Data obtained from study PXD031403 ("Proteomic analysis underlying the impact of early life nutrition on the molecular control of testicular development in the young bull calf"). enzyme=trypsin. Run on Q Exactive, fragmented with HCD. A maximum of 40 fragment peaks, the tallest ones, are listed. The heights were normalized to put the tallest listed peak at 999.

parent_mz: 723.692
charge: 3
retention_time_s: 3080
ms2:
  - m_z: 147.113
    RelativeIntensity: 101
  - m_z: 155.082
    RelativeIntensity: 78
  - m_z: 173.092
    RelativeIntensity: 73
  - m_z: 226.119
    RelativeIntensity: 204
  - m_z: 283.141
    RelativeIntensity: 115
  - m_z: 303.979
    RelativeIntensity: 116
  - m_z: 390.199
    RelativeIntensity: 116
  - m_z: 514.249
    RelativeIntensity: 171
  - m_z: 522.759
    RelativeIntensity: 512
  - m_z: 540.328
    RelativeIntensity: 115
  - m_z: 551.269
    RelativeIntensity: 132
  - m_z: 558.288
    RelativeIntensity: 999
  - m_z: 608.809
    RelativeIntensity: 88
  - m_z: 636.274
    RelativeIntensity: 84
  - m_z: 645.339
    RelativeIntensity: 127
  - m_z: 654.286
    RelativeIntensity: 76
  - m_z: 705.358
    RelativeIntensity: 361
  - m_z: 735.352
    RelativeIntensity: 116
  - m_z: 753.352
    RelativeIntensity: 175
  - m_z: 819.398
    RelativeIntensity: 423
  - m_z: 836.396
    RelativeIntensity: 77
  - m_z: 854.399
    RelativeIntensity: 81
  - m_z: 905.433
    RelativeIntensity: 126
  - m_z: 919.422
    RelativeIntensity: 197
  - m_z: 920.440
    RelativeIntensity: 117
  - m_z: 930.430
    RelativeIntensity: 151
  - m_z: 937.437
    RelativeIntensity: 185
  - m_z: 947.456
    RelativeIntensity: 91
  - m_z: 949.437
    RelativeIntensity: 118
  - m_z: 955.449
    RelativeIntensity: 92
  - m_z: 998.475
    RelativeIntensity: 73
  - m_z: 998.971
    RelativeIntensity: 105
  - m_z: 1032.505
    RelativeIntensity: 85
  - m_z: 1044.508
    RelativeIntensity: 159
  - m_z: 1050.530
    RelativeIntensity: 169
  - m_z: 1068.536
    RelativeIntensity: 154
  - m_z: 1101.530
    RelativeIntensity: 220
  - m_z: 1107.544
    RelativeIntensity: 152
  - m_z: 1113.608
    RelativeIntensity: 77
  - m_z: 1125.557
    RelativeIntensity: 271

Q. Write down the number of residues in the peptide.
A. Number of residues: 20.

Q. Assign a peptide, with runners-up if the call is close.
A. ESVNSHVTTLGPQNFPANEK (high)

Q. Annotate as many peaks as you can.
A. 147.113: y1; 390.199: y3; 558.288: y5; 705.358: y6; 819.398: y7; 947.456: y8; 1044.508: y9; 522.759: y9^2+; 1101.530: y10; 551.269: y10^2+; 654.286: b6; 753.352: b7; 854.399: b8; 955.449: b9; 1068.536: b10; 1125.557: b11; 930.430: y8-17; 514.249: y9-17^2+; 636.274: b6-18; 836.396: b8-18; 937.437: b9-18; 1050.530: b10-18; 1107.544: b11-18; 155.082: internal-GP; 226.119: internal-PQ; 283.141: internal-GPQ

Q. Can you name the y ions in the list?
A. y1, y3, y5, y6, y7, y8, y9 and y10.